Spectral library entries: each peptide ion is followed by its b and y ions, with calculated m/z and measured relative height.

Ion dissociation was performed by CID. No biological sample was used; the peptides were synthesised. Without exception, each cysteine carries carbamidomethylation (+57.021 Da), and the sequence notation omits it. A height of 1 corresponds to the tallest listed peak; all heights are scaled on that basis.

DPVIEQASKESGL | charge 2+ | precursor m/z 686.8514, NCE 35
213.0870[0.03] <b2>, 276.1554[0.12] <y3>, 310.6661[0.02] <y6(2+)>, 312.1554[0.46] <b3>, 405.1980[0.18] <y4>, 410.2140[0.03] <y8(2+)>,
425.2395[0.43] <b4>, 484.7560[0.14] <b9(2+)>, 531.2773[0.03] <y10(2+)>, 533.2930[0.32] <y5>, 549.2773[0.71] <b10(2+)>, 554.2820[0.37] <b5>,
580.8115[0.05] <y11(2+)>, 592.7933[1.00] <b11(2+)>, 620.3250[0.58] <y6>, 621.3041[0.82] <b12(2+)>, 629.3379[0.15] <y12(2+)>, 691.3621[0.05] <y7>,
753.3777[0.62] <b7>, 819.4207[0.25] <y8>, 840.4098[0.46] <b8>, 948.4633[0.74] <y9>, 968.5048[0.60] <b9>, 1061.5474[0.34] <y10>,
1097.5474[0.60] <b10>, 1160.6157[0.02] <y11>, 1184.5793[0.40] <b11>, 1241.6008[0.15] <b12>

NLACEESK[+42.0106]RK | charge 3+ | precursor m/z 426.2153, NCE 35
228.1343[0.09] <b2>, 299.1714[0.01] <b3>, 345.2007[0.01] <y5(2+)>, 489.7373[0.10] <y7(2+)>, 525.2559[1.00] <y8(2+)>, 581.7979[0.04] <y9(2+)>

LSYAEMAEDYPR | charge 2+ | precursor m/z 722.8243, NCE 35
272.1717[0.43] <y2>, 364.1867[0.08] <b3>, 435.2238[0.56] <b4>, 505.7160[0.02] <y8(2+)>, 541.2346[0.01] <y9(2+)>, 550.2620[0.41] <y4>,
564.2664[0.33] <b5>, 622.7662[0.59] <y10(2+)>, 666.2823[0.07] <y11(2+)>, 679.3046[0.71] <y5>, 695.3069[0.36] <b6>, 750.3417[0.81] <y6>,
766.3440[0.19] <b7>, 881.3822[0.82] <y7>, 895.3866[0.18] <b8>, 1010.4247[1.00] <y8>, 1081.4619[0.38] <y9>, 1173.4768[0.42] <b10>,
1244.5253[0.10] <y10>, 1270.5297[0.03] <b11>, 1331.5573[0.03] <y11>